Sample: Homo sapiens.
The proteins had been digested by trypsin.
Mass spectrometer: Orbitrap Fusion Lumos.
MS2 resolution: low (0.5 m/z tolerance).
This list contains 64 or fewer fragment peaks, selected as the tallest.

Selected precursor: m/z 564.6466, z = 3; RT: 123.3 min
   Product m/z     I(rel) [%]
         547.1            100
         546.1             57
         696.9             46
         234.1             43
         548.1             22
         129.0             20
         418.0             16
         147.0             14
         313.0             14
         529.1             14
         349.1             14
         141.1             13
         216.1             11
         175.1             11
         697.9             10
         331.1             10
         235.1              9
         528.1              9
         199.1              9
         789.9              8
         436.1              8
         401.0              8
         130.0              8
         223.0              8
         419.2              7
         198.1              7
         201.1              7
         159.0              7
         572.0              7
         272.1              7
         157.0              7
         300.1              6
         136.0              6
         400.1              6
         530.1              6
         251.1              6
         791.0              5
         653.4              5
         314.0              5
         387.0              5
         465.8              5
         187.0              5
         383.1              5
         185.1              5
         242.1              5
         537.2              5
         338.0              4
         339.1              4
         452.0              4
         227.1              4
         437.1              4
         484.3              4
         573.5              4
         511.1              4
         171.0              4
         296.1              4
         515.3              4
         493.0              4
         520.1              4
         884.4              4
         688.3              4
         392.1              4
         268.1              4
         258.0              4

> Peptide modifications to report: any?
Modifications to report: none.

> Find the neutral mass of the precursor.
First m/z − 1.00728, then × 3: 1690.918 Da.

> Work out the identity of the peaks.
136.0: imm Y, 159.0: imm W, 175.1: y(1), 272.1: a(2), 300.1: b(2), 313.0: y(2)-H2O, 331.1: y(2), 400.1: y(3)-H2O, 401.0: y(3)-NH3, 418.0: y(3), 436.1: y(10)^3, 515.3: y(8)^2, 528.1: y(4)-H2O, 529.1: y(4)-NH3, 530.1: y(4)-NH3 M+1, 546.1: y(4), 653.4: y(10)^2, 696.9: y(11)^2, 789.9: y(12)^2

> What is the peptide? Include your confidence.
LWSYLQELLQSRR
P(correct): 99%